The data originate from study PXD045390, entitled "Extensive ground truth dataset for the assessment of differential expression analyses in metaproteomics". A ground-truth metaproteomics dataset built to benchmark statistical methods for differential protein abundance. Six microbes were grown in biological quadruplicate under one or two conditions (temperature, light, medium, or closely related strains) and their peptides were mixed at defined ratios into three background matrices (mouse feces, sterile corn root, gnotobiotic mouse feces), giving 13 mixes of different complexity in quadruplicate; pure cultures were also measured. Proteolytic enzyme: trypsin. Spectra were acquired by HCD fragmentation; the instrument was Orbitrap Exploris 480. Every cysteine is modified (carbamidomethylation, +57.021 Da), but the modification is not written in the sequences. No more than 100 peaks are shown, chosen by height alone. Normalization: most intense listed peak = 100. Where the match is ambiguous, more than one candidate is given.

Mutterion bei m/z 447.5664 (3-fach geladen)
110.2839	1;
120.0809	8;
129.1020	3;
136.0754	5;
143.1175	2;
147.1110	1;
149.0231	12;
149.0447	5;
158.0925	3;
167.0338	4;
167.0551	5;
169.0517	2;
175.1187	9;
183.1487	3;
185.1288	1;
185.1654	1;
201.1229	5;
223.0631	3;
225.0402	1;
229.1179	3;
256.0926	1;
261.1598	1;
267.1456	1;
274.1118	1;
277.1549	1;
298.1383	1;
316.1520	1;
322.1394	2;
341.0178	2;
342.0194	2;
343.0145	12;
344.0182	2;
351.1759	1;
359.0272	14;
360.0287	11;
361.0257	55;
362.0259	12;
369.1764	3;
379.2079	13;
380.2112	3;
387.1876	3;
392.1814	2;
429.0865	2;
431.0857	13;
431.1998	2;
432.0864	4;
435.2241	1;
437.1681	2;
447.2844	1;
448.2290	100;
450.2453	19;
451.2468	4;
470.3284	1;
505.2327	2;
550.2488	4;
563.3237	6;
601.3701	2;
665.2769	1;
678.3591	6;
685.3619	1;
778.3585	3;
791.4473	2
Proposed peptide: LDSAYLDIAGFR
Conf.: 80%
Could also be: LDSAYIDIAGFR - 20%
Interpreted peaks for the leading candidate:
m/z 175.1187: y1
m/z 379.2079: y3
m/z 450.2453: y4
m/z 563.3237: y5
m/z 678.3591: y6
m/z 791.4473: y7
m/z 229.1179: b2
m/z 316.1520: b3
m/z 387.1876: b4
m/z 550.2488: b5
m/z 778.3585: b7
m/z 158.0925: y1-NH3
m/z 298.1383: b3-H2O
m/z 369.1764: b4-H2O
m/z 201.1229: a2
m/z 322.1394: int SAY
m/z 392.1814: int YLD
m/z 435.2241: int SAYL
m/z 437.1681: int DSAY
m/z 120.0809: immonium F
m/z 136.0754: immonium Y
m/z 380.2112: y3 M+1
m/z 451.2468: y4 M+1